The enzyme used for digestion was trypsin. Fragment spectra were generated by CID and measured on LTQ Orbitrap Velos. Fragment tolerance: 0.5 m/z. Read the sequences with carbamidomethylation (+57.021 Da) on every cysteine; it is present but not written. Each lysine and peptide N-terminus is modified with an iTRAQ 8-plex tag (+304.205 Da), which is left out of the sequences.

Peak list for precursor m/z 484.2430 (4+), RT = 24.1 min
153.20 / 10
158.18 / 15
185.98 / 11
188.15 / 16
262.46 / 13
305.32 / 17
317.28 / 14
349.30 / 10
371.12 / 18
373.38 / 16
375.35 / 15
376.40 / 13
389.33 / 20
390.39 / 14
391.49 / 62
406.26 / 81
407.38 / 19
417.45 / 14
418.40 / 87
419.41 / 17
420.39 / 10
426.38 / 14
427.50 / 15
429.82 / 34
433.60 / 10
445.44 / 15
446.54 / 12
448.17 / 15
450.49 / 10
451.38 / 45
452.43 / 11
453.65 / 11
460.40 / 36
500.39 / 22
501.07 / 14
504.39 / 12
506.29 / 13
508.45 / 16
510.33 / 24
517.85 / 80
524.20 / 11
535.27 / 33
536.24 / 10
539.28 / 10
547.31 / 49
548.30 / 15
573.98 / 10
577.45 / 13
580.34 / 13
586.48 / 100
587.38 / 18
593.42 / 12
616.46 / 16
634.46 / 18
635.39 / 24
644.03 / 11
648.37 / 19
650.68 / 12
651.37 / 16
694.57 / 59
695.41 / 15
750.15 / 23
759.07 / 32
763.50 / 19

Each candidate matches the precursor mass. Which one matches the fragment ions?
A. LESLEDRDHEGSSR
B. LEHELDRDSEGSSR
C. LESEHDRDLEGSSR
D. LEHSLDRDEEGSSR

It is C, LESEHDRDLEGSSR.

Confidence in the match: 99%
Fragment annotation:
586.48 y10++ or b7++
418.40 b1
406.26 y4
517.85 y9++
391.49 y10+++ or b7+++
694.57 y12++
547.31 b2
460.40 y8++
429.82 b8+++
535.27 y5
759.07 y13++
407.38 y4 iso1
648.37 y6
763.50 b4 or y7
634.46 b3
419.41 b1 iso1
508.45 b6++
616.46 b3-H2O
158.18 y1-NH3
548.30 b2 iso1
644.03 b8++
536.24 y5 iso1
349.30 y3